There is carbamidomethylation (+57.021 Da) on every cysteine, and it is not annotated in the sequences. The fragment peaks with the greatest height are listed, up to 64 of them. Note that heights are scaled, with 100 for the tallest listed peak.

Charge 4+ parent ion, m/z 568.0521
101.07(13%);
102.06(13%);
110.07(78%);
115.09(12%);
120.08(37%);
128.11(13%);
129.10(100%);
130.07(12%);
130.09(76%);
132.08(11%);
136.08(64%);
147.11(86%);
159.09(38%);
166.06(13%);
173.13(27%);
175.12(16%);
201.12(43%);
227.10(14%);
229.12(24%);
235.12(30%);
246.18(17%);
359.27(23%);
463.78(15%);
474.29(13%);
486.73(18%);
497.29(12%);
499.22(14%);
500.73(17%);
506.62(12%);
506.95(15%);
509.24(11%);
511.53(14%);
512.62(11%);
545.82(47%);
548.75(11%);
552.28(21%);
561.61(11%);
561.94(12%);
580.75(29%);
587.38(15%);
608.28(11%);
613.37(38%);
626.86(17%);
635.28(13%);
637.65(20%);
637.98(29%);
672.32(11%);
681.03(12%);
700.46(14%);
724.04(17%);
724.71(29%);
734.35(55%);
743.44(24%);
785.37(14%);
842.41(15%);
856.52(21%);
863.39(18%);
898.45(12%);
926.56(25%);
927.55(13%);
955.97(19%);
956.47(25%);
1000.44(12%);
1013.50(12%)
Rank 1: VESRFDEHQSKPEILN(deam)LVK (0.99)
Elemental formula: C100H161N27O33 | Theoretical neutral mass: 2268.1750 Da | Mass error: +1.9 ppm | Matched intensity: 61% | Cleavages seen: 13 of 18 | Protein: Collagen alpha-3(VI) chain (COL6A3, P12111) | Residues: 886-904 | Precursor neutral mass: 2268.179 Da
Interpreted peaks:
| m/z | ion |
|---|---|
| 101.07 | immonium Q |
| 102.06 | immonium E |
| 110.07 | immonium H |
| 120.08 | immonium F |
| 129.10 | y1-H2O+ |
| 130.09 | y1-NH3+ |
| 147.11 | y1+ |
| 201.12 | a2+ |
| 227.10 | internal PE |
| 229.12 | b2+ |
| 246.18 | y2+ |
| 359.27 | y3+ |
| 463.78 | y8++ |
| 474.29 | y4+ |
| 500.73 | b8++ |
| 512.62 | y13+++ |
| 561.61 | b14+++ |
| 561.94 | b14+++ isotope |
| 587.38 | y5+ |
| 608.28 | b10++ |
| 626.86 | y11-NH3++ |
| 637.65 | b16+++ |
| 637.98 | b16+++ isotope |
| 672.32 | b11++ |
| 681.03 | y17+++ |
| 700.46 | y6+ |
| 724.04 | y18+++ |
| 734.35 | b6+ |
| 785.37 | b13++ |
| 863.39 | b7+ |
| 898.45 | b15++ |
| 926.56 | y8+ |
| 955.97 | b16++ |
| 956.47 | b16++ isotope |
| 1000.44 | b8+ |

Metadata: Sample origin: Homo sapiens. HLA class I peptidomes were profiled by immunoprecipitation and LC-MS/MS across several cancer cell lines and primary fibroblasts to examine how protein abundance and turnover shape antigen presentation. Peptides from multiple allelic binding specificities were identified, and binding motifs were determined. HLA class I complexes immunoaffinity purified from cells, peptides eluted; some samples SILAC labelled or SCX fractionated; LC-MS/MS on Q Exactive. Sample conditions: material: cells; extract: HLA class I bound peptides (immunoprecipitation); fraction: SCX fraction 3. Fragmentation was done with HCD.